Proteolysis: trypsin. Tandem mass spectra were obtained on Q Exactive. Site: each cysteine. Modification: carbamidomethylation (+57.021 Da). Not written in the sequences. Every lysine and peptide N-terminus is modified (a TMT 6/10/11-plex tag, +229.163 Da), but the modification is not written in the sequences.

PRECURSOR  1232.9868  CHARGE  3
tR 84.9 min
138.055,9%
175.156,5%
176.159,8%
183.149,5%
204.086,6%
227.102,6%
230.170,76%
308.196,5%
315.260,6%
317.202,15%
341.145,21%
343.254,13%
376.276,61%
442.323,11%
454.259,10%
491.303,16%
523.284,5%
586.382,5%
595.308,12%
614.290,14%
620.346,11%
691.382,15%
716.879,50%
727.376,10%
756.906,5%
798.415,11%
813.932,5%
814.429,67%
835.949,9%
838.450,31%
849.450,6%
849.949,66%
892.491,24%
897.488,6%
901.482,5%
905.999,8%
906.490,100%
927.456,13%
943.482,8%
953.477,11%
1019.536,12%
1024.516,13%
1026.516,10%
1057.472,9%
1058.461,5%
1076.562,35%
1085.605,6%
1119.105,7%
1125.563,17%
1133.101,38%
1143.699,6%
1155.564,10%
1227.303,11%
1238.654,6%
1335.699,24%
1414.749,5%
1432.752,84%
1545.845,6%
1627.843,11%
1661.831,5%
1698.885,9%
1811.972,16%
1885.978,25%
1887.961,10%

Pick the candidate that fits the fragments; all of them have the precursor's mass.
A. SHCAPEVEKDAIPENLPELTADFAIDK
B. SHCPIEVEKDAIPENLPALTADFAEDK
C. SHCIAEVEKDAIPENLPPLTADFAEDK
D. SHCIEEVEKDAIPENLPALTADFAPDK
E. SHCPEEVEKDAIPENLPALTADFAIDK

C, peptide SHCIAEVEKDAIPENLPPLTADFAEDK. Count of matched b and y ions: 6 for A, 12 for B, 32 for C, 6 for D and 5 for E.

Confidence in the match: 99%
Peak identities: 376.276: y1, 491.303: y2, 620.346: y3, 691.382: y4, 838.450: y5, 953.477: y6, 1024.516: y7, 1125.563: y8, 1238.654: y9, 1335.699: y10, 1432.752: y11, 716.879: y11++, 1545.845: y12, 1885.978: y15, 943.482: y15++, 317.202: b1, 454.259: b2, 614.290: b3, 727.376: b4, 798.415: b5, 927.456: b6, 1026.516: b7, 1155.564: b8, 1627.843: b10, 814.429: b10++, 1698.885: b11, 849.949: b11++, 1811.972: b12, 906.490: b12++, 1019.536: b14++, 1076.562: b15++, 1133.101: b16++, 1414.749: y11-H2O, 897.488: b12-H2O++, 1227.303: prec-NH3+++, 227.102: internal PE, 308.196: internal LPP, 341.145: internal PEN, 595.308: internal PPLTAD, 230.170: tag ion